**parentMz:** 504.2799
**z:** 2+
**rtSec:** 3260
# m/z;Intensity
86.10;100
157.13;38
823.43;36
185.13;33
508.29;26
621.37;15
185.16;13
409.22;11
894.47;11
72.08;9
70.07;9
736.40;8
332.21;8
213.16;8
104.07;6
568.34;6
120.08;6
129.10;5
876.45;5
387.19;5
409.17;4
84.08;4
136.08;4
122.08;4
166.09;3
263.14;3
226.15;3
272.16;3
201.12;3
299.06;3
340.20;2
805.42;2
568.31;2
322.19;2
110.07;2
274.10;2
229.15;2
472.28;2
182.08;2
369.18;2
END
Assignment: IASDIVSRF - 99%
PTMs: none | Formula: C45H74N12O14 | Mass error: +0.5 ppm | Cleavages seen: 8 of 8 | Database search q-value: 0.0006 | Protein's organism: Homo sapiens | Neutral mass: 1006.545 Da | Order not fixed by the main ion series: none
Identified fragments:
m/z 166.09: y1
m/z 322.19: y2
m/z 409.22: y3
m/z 508.29: y4
m/z 621.37: y5
m/z 736.40: y6
m/z 823.43: y7
m/z 894.47: y8
m/z 185.13: b2
m/z 272.16: b3
m/z 387.19: b4
m/z 805.42: y7-H2O
m/z 876.45: y8-H2O
m/z 369.18: b4-H2O
m/z 157.13: a2
m/z 185.16: int(IV-CO)
m/z 213.16: int(IV)
m/z 274.10: int(ASD)
m/z 72.08: immonium V
m/z 86.10: immonium L/I
m/z 120.08: immonium F

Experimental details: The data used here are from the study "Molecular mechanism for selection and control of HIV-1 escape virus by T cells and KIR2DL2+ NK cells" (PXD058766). Species in the dataset: Homo sapiens and Human immunodeficiency virus 1. Sample details: strain: CD4.221-C*12:02; material: B lymphoblastoid cells; treatment: HIV-1 NL4-3 PolV472A infection; genotype: virus Pol V472A mutant; time: 3 days post infection; extract: HLA class I peptides (W6/32 immunoprecipitation); fraction: odd fraction pool. No protease was used to prepare these peptides. The spectra were recorded on Q Exactive HF.